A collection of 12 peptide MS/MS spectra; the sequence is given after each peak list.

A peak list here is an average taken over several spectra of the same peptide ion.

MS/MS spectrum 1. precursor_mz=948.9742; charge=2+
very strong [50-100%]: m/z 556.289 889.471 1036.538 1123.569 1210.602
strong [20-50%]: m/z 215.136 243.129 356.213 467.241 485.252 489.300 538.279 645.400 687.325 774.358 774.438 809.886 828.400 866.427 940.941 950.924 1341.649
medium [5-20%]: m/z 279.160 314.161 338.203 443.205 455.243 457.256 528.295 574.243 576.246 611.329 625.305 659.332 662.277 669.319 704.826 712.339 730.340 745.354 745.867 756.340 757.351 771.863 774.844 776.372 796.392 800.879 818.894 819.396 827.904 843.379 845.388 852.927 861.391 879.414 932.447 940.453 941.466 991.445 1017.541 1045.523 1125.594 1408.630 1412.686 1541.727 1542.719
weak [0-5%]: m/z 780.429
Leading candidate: EIIEAMSSFN[Deamidated]ERPIIF
Assignment confidence: 0.99
Could also be: none
Modified residues: deamidation on N10
Share of listed intensity explained: 78%
Cleavages seen: 13 of 15
Source protein: NADP-dependent malic enzyme, chloroplastic (MOD1, P16243)
Organism: Zea mays
Order taken from the database: E1-I2, P13-I14
Matched peaks:
279.160 → y2
489.300 → y4
645.400 → y5
774.438 → y6
889.471 → y7
1036.538 → y8
1123.569 → y9
1210.602 → y10
1341.649 → y11
1412.686 → y12
1541.727 → y13
827.904 → y14^2
243.129 → b2
356.213 → b3
485.252 → b4
556.289 → b5
687.325 → b6
774.358 → b7
861.391 → b8
1408.630 → b12
704.826 → b12^2
809.886 → b14^2
866.427 → b15^2
818.894 → y14-H2O^2
819.396 → y14-NH3^2
338.203 → b3-H2O
467.241 → b4-H2O
538.279 → b5-H2O
669.319 → b6-H2O
756.340 → b7-H2O
843.379 → b8-H2O
800.879 → b14-H2O^2
215.136 → a2
457.256 → a4
528.295 → a5
659.332 → a6
940.453 → precursor-NH3^2
828.400 → y14^2 iso1
940.941 → precursor-NH3^2 iso1
1542.719 → y13 iso1

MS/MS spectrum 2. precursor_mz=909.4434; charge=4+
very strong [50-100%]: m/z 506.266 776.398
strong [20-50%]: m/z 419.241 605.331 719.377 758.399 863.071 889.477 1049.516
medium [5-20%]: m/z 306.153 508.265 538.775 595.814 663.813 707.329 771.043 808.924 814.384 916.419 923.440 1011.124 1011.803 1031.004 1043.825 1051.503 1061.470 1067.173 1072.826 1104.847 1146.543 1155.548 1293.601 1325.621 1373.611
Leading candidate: EHDKPIQQVLVDLTDGGVDYSFEC[Carbamidomethyl]IGNVSIMR
Assignment confidence: 0.90
Could also be: none
Modified residues: carbamidomethylation on C24
Share of listed intensity explained: 68%
Cleavages seen: 12 of 31
Source protein: Alcohol dehydrogenase class-3 (FDH, P93629)
Organism: Zea mays
Order taken from the database: E1-L13, D15-G17, V18-S21, F22-E23, M31-R32
Matched peaks:
306.153 → y2
419.241 → y3
506.266 → y4
605.331 → y5
719.377 → y6
776.398 → y7
889.477 → y8
1049.516 → y9
1325.621 → y11
758.399 → b13^2
808.924 → b14^2
923.440 → b17^2
1155.548 → b21^2
1293.601 → b23^2
1373.611 → b24^2
1043.825 → b28^3
1072.826 → b29^3
1146.543 → b21-H2O^2

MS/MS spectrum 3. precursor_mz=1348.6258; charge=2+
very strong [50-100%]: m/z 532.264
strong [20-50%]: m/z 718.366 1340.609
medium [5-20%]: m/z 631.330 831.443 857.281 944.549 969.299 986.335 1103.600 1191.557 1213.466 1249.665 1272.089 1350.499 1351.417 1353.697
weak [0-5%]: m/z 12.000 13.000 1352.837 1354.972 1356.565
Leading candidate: GPC[Carbamidomethyl]PNC[Carbamidomethyl]GNENLSFFGTILSVPSGGSK
Assignment confidence: 0.90
Could also be: none
Modified residues: carbamidomethylation on C3 and carbamidomethylation on C6
Share of listed intensity explained: 76%
Cleavages seen: 10 of 25
Order taken from the database: G1-C3, P4-N8, N10-L11, S12-F13, F14-T16, P21-K26
Matched peaks:
532.264 → y6
631.330 → y7
718.366 → y8
831.443 → y9
944.549 → y10
1249.665 → y13
1191.557 → y23^2
857.281 → b8
986.335 → b9
1213.466 → b11
969.299 → b9-NH3

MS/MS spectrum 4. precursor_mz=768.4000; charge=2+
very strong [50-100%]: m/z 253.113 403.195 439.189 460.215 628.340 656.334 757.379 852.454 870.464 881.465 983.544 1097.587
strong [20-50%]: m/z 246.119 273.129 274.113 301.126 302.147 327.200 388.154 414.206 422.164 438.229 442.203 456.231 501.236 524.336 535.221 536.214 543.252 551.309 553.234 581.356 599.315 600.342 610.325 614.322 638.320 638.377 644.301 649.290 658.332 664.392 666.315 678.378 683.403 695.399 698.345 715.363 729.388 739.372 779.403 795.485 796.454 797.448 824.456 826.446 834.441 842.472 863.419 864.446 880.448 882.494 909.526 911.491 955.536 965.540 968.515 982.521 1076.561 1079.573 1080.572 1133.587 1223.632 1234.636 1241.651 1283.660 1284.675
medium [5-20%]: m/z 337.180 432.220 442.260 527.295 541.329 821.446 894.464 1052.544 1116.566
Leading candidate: GMLTGPVTILNWSF
Assignment confidence: 0.99
Could also be: none
Modified residues: none
Share of listed intensity explained: 62%
Cleavages seen: 9 of 13
Order taken from the database: G1-L3, P6-V7, S13-F14
Matched peaks:
253.113 → y2
439.189 → y3
553.234 → y4
666.315 → y5
779.403 → y6
880.448 → y7
1076.561 → y9
1133.587 → y10
1234.636 → y11
302.147 → b3
403.195 → b4
460.215 → b5
656.334 → b7
757.379 → b8
870.464 → b9
983.544 → b10
1097.587 → b11
1283.660 → b12
535.221 → y4-H2O
649.290 → y5-NH3
863.419 → y7-NH3
1116.566 → y10-NH3
442.203 → b5-H2O
638.320 → b7-H2O
739.372 → b8-H2O
852.454 → b9-H2O
965.540 → b10-H2O
1079.573 → b11-H2O
1080.572 → b11-NH3
432.220 → a5
628.340 → a7
729.388 → a8
842.472 → a9
246.119 → internal WS-CO
273.129 → internal NW-CO
274.113 → internal WS
301.126 → internal NW
388.154 → internal NWS
414.206 → internal LNW
442.260 → internal TILN
501.236 → internal LNWS
524.336 → internal PVTIL
527.295 → internal ILNW
638.377 → internal PVTILN
1284.675 → b12 iso1

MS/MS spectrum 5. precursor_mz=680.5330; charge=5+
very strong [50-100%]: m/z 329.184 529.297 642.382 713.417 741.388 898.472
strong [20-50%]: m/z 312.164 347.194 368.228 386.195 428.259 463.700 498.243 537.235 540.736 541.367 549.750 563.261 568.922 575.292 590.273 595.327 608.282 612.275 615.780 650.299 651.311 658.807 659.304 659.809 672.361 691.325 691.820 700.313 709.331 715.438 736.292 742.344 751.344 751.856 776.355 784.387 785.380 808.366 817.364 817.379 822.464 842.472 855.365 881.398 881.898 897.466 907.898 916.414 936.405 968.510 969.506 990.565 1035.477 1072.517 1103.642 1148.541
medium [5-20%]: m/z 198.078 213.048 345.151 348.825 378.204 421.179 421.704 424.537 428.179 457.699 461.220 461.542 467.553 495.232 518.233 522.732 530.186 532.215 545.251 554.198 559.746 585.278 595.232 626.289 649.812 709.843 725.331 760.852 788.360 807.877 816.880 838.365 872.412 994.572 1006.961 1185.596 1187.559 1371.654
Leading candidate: FRPSSSHDTTVTTTNAGAPVWNDNEALTVGPR
Assignment confidence: 0.90
Could also be: none
Modified residues: none
Share of listed intensity explained: 40%
Cleavages seen: 15 of 31
Source protein: Catalase isozyme 3 (CAT3, P18123)
Organism: Zea mays
Order taken from the database: F1-S5, S6-D8, T9-V11, T14-N15, A16-A18, P19-V20, N22-N24, G30-R32
Matched peaks:
329.184 → y3
428.259 → y4
529.297 → y5
642.382 → y6
713.417 → y7
842.472 → y8
1185.596 → y11
1371.654 → y12
784.387 → y14^2
575.292 → b5
457.699 → b8^2
608.282 → b11^2
658.807 → b12^2
709.331 → b13^2
816.880 → b15^2
916.414 → b18^2
312.164 → y3-NH3
549.750 → b10-H2O^2
649.812 → b12-H2O^2
650.299 → b12-NH3^2
700.313 → b13-H2O^2
751.344 → b14-NH3^2
807.877 → b15-H2O^2
808.366 → b15-NH3^2
872.412 → b17-NH3^2
907.898 → b18-NH3^2
530.186 → internal WNDN
612.275 → internal PVWND
659.304 → b12^2 iso1
659.809 → b12^2 iso2
709.843 → b13^2 iso1
751.856 → b14-NH3^2 iso1

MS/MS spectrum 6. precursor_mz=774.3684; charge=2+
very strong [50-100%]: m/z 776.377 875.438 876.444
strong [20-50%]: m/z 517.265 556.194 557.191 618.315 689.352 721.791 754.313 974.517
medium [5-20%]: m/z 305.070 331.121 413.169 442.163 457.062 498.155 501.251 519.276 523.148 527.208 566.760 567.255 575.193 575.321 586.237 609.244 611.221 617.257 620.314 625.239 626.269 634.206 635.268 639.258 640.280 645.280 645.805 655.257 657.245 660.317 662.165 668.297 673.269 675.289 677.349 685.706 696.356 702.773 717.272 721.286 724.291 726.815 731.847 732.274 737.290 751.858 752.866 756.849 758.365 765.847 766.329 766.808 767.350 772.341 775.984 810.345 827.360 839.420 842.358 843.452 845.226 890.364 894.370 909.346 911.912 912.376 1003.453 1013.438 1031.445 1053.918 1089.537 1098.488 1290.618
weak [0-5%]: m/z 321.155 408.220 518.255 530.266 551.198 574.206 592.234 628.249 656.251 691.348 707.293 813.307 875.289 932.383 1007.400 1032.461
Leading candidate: EQSNDVVSATPASSR
Assignment confidence: 0.99
Could also be: none
Modified residues: none
Share of listed intensity explained: 52%
Cleavages seen: 8 of 14
Order taken from the database: E1-Q2, S3-N4, P11-R15
Matched peaks:
517.265 → y5
618.315 → y6
689.352 → y7
776.377 → y8
875.438 → y9
974.517 → y10
1089.537 → y11
1290.618 → y13
645.805 → y13^2
574.206 → b5
673.269 → b6
772.341 → b7
1031.445 → b10
758.365 → y8-H2O
442.163 → b4-NH3
556.194 → b5-H2O
557.191 → b5-NH3
655.257 → b6-H2O
656.251 → b6-NH3
754.313 → b7-H2O
842.358 → b8-NH3
912.376 → b9-H2O
1013.438 → b10-H2O
645.280 → a6
1003.453 → a10
765.847 → precursor-NH3^2
876.444 → y9 iso1
1032.461 → b10 iso1

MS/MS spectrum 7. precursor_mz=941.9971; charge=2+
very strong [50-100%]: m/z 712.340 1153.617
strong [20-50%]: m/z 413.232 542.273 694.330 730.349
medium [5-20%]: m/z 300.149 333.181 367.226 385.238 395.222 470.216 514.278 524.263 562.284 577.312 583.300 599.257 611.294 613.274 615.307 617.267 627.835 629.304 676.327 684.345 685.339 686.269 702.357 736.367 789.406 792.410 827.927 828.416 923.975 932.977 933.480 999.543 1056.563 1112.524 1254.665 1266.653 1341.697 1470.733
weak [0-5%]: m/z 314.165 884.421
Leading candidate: EVAIESTPGPLLNTQSAR
Assignment confidence: 0.99
Could also be: none
Modified residues: none
Share of listed intensity explained: 76%
Cleavages seen: 12 of 17
Order taken from the database: E1-V2, P10-L11, T14-Q15, S16-R18
Matched peaks:
333.181 → y3
562.284 → y5
676.327 → y6
789.406 → y7
999.543 → y9
1056.563 → y10
1153.617 → y11
577.312 → y11^2
1254.665 → y12
627.835 → y12^2
1341.697 → y13
1470.733 → y14
792.410 → y15^2
827.927 → y16^2
300.149 → b3
413.232 → b4
542.273 → b5
629.304 → b6
730.349 → b7
884.421 → b9
395.222 → b4-H2O
524.263 → b5-H2O
611.294 → b6-H2O
712.340 → b7-H2O
385.238 → a4
514.278 → a5
702.357 → a7
932.977 → precursor-H2O^2
314.165 → internal AIE
828.416 → y16^2 iso1
933.480 → precursor-H2O^2 iso1

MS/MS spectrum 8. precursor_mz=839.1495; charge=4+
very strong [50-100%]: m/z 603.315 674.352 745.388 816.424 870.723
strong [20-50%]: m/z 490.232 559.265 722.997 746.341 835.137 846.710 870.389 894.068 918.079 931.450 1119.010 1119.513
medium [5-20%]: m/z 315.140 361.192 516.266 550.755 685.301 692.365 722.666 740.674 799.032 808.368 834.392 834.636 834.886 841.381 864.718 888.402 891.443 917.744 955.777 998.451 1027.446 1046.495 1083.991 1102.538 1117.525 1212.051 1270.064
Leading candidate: EQIHALPFDSSDGFHHYAIAWDAAAIEWR
Assignment confidence: 0.90
Could also be: none
Modified residues: none
Share of listed intensity explained: 85%
Cleavages seen: 11 of 28
Order taken from the database: E1-L6, P7-H15, H16-I19, W28-R29
Matched peaks:
361.192 → y2
490.232 → y3
603.315 → y4
674.352 → y5
745.388 → y6
816.424 → y7
931.450 → y8
1117.525 → y9
559.265 → y9^2
692.365 → b6
841.381 → b15^2
722.666 → b19^3
1119.010 → b20^2
746.341 → b20^3
1212.051 → b21^2
808.368 → b21^3
846.710 → b22^3
870.389 → b23^3
894.068 → b24^3
917.744 → b25^3
998.451 → b27^3
550.755 → y9-NH3^2
834.636 → precursor-H2O^4
834.886 → precursor-NH3^4
722.997 → b19^3 iso1
835.137 → precursor-NH3^4 iso1
870.723 → b23^3 iso1
918.079 → b25^3 iso1
1119.513 → b20^2 iso1

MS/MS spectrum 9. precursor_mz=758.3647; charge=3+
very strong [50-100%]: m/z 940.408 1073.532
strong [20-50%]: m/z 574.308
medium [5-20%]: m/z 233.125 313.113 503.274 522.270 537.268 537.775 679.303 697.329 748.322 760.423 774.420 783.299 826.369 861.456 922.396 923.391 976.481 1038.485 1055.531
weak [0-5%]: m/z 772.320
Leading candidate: FTMGLFENPYPDSSLAGELGK
Assignment confidence: 0.90
Could also be: none
Modified residues: none
Share of listed intensity explained: 82%
Cleavages seen: 9 of 20
Order taken from the database: F1-F6, P9-Y10, S14-L15, G17-K21
Matched peaks:
503.274 → y5
574.308 → y6
774.420 → y8
861.456 → y9
976.481 → y10
1073.532 → y11
537.268 → y11^2
697.329 → b6
826.369 → b7
940.408 → b8
1055.531 → y11-H2O
922.396 → b8-H2O
923.391 → b8-NH3
537.775 → y11^2 iso1

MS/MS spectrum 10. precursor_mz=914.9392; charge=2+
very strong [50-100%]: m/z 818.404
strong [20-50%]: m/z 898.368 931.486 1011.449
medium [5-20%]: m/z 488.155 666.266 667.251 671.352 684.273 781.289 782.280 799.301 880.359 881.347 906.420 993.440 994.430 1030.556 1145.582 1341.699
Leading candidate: EEDNPVDVIPQEFAAR
Assignment confidence: 0.90
Could also be: none
Modified residues: none
Share of listed intensity explained: 100%
Cleavages seen: 5 of 15
Order taken from the database: E1-N4, P5-V6, P10-R16
Matched peaks:
818.404 → y7
931.486 → y8
1030.556 → y9
1145.582 → y10
1341.699 → y12
671.352 → y12^2
488.155 → b4
684.273 → b6
799.301 → b7
898.368 → b8
1011.449 → b9
666.266 → b6-H2O
667.251 → b6-NH3
781.289 → b7-H2O
782.280 → b7-NH3
880.359 → b8-H2O
881.347 → b8-NH3
993.440 → b9-H2O
994.430 → b9-NH3
906.420 → precursor-NH3^2

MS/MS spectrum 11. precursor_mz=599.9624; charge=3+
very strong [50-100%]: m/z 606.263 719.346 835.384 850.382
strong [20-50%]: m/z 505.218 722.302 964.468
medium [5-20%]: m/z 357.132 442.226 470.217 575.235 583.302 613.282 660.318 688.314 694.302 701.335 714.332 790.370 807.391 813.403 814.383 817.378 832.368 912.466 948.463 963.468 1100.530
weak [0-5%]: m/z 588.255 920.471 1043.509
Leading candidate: FAFPSDGIIMLTDDQK
Assignment confidence: 0.90
Could also be: none
Modified residues: none
Share of listed intensity explained: 78%
Cleavages seen: 7 of 15
Order taken from the database: F1-A2, F3-G7, D13-K16
Matched peaks:
505.218 → y4
606.263 → y5
719.346 → y6
850.382 → y7
963.468 → y8
790.370 → y14^2
722.302 → b7
835.384 → b8
948.463 → b9
588.255 → y5-H2O
701.335 → y6-H2O
832.368 → y7-H2O
817.378 → b8-H2O
694.302 → a7
807.391 → a8
920.471 → a9
357.132 → internal PSDG
470.217 → internal PSDGI
583.302 → internal PSDGII

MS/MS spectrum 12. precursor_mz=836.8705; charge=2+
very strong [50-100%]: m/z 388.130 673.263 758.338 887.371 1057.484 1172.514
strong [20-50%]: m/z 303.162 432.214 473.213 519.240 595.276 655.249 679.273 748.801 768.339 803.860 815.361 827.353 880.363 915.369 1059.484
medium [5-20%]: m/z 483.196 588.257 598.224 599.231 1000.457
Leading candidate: EEELDGLEYYQER
Assignment confidence: 0.99
Could also be: none
Modified residues: none
Share of listed intensity explained: 68%
Cleavages seen: 8 of 12
Order taken from the database: Q11-R13
Matched peaks:
432.214 → y3
595.276 → y4
758.338 → y5
887.371 → y6
1000.457 → y7
1057.484 → y8
1172.514 → y9
388.130 → b3
673.263 → b6
915.369 → b8
483.196 → b4-H2O
598.224 → b5-H2O
655.249 → b6-H2O
768.339 → b7-H2O

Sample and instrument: Sample from Zea mays. Fragmented by CID.